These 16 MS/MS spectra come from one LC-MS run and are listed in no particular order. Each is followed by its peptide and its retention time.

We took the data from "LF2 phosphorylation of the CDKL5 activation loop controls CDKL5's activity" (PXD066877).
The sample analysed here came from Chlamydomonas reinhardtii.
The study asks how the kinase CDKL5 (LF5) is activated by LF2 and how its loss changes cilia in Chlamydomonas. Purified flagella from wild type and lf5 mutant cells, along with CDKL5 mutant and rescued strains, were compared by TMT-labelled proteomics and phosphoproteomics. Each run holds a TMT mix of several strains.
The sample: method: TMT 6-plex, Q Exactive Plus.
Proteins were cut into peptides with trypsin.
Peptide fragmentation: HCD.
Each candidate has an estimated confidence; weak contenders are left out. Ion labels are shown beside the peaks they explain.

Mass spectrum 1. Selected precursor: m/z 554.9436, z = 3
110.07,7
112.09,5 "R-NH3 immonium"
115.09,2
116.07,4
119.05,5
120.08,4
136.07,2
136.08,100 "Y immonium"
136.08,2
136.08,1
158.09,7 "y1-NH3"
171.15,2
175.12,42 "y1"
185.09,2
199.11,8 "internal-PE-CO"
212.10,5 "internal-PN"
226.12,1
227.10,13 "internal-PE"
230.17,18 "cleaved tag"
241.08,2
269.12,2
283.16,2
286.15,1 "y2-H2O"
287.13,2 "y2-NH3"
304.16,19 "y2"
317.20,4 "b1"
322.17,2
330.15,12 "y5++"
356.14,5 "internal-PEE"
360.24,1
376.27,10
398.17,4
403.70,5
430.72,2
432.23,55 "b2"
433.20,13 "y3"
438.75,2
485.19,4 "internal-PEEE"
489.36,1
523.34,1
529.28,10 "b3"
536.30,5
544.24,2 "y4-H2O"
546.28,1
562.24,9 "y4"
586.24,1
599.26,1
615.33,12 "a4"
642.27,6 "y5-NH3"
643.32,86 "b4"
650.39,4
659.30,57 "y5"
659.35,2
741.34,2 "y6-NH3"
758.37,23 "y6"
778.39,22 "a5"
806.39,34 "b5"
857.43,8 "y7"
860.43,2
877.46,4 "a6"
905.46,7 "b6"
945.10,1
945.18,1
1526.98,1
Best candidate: [TMT6plex]-SDPNYVVPEEER 99%
Eluted at 197.5 min

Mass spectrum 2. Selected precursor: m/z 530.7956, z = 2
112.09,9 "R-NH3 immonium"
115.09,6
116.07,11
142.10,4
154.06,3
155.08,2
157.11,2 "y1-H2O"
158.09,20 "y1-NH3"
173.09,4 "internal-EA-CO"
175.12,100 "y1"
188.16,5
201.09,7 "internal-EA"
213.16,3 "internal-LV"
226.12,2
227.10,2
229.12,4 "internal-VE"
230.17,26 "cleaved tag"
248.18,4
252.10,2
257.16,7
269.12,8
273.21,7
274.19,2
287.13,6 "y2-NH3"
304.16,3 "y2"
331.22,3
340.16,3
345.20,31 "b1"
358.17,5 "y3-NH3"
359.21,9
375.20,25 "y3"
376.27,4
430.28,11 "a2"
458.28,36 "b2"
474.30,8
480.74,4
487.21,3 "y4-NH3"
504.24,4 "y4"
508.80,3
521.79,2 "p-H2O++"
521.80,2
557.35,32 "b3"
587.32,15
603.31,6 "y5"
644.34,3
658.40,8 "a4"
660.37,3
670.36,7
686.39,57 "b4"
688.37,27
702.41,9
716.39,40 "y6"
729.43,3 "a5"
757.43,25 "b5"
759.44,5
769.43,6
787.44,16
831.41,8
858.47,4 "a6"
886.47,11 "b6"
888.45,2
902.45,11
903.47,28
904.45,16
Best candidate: [TMT6plex]-DLVEAER 99%
Probably mixed in: [TMT6plex]-EVETVVR (2+, m/z 530.81): y2 274.19, y4 474.30, b3 587.32, b4 688.37, y6 702.41, b5 787.44
Eluted at 163.8 min

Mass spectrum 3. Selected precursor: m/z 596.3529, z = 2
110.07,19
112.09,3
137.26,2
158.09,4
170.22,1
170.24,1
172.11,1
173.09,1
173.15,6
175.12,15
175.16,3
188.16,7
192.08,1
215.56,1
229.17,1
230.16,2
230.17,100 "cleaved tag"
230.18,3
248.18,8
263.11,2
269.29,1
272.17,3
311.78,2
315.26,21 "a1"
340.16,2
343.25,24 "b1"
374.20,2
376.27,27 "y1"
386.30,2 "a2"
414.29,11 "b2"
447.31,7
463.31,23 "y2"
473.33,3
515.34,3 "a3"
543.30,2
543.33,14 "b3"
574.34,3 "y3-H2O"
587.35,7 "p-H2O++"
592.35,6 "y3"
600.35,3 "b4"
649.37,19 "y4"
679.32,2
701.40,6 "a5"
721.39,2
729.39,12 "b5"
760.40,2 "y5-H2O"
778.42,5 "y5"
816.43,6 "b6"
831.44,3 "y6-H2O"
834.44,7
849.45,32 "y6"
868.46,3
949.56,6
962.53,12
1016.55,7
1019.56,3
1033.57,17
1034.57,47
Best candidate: [TMT6plex]-IAEGESK[TMT6plex] 99%
Eluted at 161.5 min

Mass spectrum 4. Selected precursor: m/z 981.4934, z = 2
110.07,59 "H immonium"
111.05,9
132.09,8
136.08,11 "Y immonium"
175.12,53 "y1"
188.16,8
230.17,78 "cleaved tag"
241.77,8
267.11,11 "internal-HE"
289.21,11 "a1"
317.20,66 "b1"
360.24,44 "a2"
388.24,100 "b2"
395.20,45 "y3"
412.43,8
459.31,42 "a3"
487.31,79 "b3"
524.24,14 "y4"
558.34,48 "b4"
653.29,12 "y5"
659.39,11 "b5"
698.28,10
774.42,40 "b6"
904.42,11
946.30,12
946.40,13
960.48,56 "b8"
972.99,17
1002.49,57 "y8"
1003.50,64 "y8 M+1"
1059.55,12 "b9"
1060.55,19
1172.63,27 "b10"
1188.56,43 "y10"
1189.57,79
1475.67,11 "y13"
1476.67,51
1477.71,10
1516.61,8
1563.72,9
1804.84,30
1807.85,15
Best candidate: [TMT6plex]-SAVATDADVLHEEGYR 99%
Eluted at 223.5 min

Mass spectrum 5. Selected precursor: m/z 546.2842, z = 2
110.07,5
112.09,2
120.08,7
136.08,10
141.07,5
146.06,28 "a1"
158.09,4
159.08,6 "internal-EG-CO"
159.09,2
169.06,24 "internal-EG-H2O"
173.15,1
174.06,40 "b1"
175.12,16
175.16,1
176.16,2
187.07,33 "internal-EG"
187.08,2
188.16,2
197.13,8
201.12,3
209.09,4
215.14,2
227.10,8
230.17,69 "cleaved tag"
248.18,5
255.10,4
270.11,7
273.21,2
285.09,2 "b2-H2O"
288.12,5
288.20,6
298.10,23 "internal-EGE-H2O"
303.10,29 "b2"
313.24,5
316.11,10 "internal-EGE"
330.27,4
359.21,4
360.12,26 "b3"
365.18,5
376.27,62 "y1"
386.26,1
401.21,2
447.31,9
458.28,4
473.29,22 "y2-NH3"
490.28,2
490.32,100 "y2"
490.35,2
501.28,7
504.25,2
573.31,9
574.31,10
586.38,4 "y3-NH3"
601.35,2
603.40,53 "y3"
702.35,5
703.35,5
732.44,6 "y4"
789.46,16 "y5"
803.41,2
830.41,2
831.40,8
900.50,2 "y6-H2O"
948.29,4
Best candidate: [Acetyl]-MEGEINK[TMT6plex] 99%
Eluted at 223.5 min

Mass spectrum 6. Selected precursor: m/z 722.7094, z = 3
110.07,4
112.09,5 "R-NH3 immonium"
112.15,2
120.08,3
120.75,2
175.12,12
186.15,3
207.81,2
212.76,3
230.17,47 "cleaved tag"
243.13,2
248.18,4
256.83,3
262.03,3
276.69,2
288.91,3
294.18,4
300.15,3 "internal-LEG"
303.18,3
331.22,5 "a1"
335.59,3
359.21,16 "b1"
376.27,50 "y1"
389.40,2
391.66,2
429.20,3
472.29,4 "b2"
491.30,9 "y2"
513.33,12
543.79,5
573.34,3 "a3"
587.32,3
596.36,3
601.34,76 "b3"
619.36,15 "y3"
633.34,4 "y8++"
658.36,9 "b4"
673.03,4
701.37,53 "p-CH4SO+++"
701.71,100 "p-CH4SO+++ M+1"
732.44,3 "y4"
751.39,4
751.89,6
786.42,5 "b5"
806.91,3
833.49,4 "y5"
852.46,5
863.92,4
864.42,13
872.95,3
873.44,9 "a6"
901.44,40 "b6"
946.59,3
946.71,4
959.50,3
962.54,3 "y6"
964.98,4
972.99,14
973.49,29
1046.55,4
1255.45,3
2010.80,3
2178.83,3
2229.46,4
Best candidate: [TMT6plex]-ELEGQDM[Oxidation]RETIQDK[TMT6plex] 99%
Eluted at 191.4 min

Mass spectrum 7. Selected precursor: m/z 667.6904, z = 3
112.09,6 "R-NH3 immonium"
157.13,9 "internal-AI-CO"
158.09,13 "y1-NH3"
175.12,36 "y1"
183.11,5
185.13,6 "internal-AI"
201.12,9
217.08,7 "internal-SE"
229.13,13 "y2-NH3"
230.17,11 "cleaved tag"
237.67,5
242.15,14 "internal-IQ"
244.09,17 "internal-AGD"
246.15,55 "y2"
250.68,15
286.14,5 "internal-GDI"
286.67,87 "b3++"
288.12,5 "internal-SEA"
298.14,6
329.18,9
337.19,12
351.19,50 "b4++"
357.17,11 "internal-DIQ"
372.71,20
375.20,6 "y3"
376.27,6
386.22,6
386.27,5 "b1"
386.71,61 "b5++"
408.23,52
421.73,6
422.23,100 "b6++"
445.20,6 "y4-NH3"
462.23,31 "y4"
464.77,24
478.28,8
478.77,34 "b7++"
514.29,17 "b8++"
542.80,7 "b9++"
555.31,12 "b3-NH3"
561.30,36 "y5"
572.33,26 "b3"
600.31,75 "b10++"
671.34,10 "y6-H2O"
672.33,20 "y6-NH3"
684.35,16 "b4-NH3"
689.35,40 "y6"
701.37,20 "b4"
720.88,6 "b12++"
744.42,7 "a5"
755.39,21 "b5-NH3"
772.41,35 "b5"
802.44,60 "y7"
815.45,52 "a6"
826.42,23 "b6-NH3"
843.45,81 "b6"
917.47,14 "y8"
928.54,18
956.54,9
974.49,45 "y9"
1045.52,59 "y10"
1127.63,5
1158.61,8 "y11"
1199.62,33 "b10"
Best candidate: [TMT6plex]-RADEAAIAGDIQVSEAR 99%
Eluted at 224.4 min

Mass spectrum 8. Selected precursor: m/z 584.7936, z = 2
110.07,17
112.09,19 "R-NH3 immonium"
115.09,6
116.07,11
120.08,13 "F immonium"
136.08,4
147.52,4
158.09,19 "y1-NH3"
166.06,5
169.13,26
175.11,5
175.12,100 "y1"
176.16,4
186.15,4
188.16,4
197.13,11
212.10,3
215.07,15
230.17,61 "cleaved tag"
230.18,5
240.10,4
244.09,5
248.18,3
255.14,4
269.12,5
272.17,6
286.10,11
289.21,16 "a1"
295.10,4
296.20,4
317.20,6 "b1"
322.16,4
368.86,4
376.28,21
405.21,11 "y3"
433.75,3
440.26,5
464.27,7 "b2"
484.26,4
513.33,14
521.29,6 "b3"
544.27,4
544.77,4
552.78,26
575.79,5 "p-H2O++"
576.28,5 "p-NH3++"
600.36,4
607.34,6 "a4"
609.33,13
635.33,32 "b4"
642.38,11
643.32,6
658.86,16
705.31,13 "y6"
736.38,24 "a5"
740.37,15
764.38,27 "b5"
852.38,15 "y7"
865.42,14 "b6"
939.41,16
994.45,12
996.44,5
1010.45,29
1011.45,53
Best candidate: [TMT6plex]-SFGNETER 99%
Eluted at 140.4 min

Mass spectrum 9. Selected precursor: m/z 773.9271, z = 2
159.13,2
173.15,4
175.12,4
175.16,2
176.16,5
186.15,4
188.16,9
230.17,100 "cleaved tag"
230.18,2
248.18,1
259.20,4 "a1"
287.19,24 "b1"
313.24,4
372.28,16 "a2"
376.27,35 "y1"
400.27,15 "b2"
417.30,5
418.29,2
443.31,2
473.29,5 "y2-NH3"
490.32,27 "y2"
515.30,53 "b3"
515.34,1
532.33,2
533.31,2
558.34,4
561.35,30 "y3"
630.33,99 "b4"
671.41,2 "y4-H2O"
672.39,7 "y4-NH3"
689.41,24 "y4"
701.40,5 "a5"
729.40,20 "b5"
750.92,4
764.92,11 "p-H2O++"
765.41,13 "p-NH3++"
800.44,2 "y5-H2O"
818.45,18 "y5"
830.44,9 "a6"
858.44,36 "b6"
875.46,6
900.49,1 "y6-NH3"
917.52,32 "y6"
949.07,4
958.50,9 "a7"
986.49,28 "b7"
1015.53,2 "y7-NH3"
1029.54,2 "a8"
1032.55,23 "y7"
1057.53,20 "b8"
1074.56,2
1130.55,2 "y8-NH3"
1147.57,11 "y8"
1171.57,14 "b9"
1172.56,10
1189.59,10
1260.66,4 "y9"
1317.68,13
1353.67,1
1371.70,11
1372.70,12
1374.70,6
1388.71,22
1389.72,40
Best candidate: [TMT6plex]-GLDDVEQANK[TMT6plex] 99%
Eluted at 206.7 min

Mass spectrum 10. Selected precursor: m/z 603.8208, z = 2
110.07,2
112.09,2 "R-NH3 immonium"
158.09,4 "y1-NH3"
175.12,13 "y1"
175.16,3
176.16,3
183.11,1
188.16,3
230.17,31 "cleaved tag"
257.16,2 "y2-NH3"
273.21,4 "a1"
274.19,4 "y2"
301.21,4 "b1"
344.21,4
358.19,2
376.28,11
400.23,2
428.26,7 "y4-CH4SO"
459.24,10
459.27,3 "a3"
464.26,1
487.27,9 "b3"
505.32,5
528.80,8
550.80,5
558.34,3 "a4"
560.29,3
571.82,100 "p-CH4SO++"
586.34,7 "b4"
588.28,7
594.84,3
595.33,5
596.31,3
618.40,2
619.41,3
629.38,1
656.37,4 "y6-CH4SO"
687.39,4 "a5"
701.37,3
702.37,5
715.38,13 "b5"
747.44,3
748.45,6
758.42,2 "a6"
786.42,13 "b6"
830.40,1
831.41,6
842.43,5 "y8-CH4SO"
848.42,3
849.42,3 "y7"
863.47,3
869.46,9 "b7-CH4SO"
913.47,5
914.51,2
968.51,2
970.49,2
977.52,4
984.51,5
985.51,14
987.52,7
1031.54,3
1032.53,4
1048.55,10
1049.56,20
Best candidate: [TMT6plex]-AGEVEAM[Oxidation]VR 99%
Eluted at 164.2 min

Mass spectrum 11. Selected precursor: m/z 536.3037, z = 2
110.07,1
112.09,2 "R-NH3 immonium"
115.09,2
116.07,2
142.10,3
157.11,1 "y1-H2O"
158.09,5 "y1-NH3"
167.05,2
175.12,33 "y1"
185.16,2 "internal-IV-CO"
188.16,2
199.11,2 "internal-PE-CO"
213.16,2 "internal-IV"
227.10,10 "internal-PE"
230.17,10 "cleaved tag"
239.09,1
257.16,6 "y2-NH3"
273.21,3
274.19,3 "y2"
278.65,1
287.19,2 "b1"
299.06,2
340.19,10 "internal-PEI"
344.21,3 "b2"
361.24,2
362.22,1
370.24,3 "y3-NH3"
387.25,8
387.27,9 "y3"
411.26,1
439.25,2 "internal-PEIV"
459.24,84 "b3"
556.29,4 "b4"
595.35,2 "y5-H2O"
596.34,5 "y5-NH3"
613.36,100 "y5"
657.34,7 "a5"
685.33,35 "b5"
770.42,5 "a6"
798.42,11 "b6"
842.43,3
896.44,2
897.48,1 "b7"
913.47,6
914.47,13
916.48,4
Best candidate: [TMT6plex]-GGDPEIVR 99%
Eluted at 150.1 min

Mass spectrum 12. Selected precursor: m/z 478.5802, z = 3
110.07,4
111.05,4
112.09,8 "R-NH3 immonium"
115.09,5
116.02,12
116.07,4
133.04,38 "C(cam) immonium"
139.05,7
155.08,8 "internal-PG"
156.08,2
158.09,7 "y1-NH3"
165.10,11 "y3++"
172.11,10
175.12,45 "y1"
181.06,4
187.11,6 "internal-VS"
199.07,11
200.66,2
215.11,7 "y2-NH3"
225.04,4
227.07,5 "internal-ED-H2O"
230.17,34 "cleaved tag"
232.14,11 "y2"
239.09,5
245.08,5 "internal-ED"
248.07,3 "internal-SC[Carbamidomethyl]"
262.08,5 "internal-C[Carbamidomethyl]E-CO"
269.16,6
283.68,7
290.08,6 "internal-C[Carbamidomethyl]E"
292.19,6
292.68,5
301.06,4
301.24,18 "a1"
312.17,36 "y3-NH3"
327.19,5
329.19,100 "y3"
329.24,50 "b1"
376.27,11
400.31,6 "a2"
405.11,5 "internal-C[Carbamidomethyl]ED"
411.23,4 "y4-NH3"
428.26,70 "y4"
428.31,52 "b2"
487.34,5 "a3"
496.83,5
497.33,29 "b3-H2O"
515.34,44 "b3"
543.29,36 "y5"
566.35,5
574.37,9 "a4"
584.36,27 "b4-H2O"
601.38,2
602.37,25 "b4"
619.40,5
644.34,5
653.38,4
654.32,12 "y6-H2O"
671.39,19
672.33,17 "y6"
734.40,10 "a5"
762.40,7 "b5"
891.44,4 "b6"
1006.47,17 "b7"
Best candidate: [TMT6plex]-VVSSC[Carbamidomethyl]EDVPGR 99%
Eluted at 177.6 min

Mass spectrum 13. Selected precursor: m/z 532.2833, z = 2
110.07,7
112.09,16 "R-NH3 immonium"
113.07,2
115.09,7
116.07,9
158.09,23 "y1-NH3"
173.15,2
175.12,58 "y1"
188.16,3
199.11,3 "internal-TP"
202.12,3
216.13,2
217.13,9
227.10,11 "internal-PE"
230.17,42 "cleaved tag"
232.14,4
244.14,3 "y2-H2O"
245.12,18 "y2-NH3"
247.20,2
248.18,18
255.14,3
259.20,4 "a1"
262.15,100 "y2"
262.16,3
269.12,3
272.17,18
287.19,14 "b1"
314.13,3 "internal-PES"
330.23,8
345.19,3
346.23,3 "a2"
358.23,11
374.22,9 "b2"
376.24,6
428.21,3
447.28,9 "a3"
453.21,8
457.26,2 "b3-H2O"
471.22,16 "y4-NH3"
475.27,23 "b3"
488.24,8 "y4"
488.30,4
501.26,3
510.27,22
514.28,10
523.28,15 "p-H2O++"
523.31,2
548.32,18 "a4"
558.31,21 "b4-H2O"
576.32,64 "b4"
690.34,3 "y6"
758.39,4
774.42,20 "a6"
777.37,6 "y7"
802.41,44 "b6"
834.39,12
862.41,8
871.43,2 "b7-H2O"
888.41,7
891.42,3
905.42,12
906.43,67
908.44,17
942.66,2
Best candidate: [TMT6plex]-GSTTPESR 99%
Eluted at 72.7 min

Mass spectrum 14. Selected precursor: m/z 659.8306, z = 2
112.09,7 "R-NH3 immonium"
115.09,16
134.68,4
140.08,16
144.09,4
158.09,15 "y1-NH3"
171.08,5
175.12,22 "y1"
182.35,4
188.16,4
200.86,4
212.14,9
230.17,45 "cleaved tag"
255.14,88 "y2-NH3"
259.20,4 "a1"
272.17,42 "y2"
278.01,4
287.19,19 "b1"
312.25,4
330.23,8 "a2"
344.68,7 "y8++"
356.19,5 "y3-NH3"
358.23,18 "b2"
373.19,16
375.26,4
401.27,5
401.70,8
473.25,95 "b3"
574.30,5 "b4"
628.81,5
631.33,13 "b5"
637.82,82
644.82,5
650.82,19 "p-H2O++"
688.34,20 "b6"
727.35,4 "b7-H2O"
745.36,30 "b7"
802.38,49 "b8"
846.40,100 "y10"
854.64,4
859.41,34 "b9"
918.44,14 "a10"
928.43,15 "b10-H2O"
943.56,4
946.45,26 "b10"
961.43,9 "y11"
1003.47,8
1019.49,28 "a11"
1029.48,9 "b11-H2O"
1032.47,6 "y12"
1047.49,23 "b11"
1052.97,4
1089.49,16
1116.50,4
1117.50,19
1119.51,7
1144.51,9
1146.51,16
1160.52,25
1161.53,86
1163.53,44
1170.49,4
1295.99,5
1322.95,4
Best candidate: [TMT6plex]-GADTGGGGGSTPR 99%
Eluted at 84.2 min

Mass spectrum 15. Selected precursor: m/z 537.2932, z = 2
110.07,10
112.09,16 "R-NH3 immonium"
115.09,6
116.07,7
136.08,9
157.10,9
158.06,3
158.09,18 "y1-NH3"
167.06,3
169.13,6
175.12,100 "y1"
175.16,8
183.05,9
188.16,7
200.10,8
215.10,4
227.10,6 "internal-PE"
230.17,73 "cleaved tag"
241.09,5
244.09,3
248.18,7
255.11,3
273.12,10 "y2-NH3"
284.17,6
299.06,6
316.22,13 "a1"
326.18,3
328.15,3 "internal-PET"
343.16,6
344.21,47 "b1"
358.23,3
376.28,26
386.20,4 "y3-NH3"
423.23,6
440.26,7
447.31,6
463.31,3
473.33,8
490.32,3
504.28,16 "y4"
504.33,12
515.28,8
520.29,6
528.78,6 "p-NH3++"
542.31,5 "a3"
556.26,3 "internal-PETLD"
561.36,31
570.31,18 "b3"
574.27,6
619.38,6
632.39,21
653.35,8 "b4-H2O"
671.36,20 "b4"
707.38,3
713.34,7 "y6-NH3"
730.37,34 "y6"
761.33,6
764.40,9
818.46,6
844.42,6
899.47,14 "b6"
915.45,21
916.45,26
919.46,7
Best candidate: [TMT6plex]-NPETLDR 90%
Eluted at 140.2 min

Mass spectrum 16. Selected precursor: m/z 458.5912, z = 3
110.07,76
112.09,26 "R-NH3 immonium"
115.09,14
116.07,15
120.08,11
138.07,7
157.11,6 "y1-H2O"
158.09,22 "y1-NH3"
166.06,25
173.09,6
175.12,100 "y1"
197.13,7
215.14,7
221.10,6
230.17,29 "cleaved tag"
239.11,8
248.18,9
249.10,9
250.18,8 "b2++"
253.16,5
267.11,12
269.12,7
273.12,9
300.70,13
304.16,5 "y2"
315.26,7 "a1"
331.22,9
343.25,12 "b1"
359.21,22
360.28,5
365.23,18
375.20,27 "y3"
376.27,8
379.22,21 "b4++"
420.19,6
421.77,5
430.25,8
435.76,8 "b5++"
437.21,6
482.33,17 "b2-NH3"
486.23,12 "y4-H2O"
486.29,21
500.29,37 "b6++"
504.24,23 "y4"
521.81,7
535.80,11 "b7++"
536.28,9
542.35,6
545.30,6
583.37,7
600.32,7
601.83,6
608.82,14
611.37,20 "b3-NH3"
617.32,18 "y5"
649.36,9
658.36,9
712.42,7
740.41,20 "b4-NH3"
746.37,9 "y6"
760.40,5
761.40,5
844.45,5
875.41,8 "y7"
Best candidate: [TMT6plex]-IREELEAER 99%
Eluted at 185.8 min